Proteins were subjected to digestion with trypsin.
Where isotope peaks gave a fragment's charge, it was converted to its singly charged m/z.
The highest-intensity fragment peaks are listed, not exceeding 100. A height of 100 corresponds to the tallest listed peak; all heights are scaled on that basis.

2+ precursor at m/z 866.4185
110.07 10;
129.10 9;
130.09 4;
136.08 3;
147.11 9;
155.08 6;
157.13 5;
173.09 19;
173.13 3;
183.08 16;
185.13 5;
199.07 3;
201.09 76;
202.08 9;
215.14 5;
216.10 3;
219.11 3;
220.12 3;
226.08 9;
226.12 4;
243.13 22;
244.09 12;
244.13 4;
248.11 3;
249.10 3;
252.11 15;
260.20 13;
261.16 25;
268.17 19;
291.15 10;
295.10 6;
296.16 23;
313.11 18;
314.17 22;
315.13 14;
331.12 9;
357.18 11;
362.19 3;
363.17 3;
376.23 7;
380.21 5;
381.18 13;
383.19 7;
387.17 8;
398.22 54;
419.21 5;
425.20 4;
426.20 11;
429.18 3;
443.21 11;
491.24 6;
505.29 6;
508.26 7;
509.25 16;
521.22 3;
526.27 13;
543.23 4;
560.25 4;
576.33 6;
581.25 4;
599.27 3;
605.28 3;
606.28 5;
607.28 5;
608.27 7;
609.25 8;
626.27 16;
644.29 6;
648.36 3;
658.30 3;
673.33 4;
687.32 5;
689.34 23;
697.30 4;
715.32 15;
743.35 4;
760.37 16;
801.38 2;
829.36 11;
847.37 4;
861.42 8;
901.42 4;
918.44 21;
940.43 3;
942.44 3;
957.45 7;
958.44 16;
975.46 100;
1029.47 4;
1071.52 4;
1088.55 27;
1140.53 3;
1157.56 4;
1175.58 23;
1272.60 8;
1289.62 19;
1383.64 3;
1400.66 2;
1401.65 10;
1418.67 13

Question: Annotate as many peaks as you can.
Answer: 147.11 = y1; 261.16 = y2; 398.22 = y3; 526.27 = y4; 689.34 = y5; 760.37 = y6; 861.42 = y7; 918.44 = y8; 975.46 = y9; 1088.55 = y10; 1175.58 = y11; 1289.62 = y12; 1418.67 = y13; 201.09 = b2; 314.17 = b3; 443.21 = b4; 644.29 = b6; 129.10 = y1-H2O; 130.09 = y1-NH3; 244.13 = y2-NH3; 380.21 = y3-H2O; 381.18 = y3-NH3; 508.26 = y4-H2O; 509.25 = y4-NH3; 743.35 = y6-NH3; 901.42 = y8-NH3; 957.45 = y9-H2O; 958.44 = y9-NH3; 1071.52 = y10-NH3; 1157.56 = y11-H2O; 1272.60 = y12-NH3; 1400.66 = y13-H2O; 1401.65 = y13-NH3; 183.08 = b2-H2O; 296.16 = b3-H2O; 425.20 = b4-H2O; 626.27 = b6-H2O; 173.09 = a2; 157.13 = internal-AI-CO; 185.13 = internal-AI; 202.08 = internal-NS; 215.14 = internal-IE-CO; 216.10 = internal-GGT; 226.08 = internal-EN-H2O; 243.13 = internal-IE; 244.09 = internal-EN; 252.11 = internal-HN; 313.11 = internal-ENS-H2O; 331.12 = internal-ENS; 357.18 = internal-IEN; 543.23 = internal-YQHN; 110.07 = immonium H; 136.08 = immonium Y

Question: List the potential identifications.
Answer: EAIENSIGGTAYQHNK (high)

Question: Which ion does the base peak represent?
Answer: The peak at m/z 975.46 is y9: the last 9 residues (GGTAYQHNK), charge 1+.

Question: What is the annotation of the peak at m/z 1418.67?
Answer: The signal at m/z 1418.67 corresponds to y13, namely the last 13 residues (ENSIGGTAYQHNK), charge 1+.

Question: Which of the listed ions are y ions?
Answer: y1, y2, y3, y4, y5, y6, y7, y8, y9, y10, y11, y12 and y13.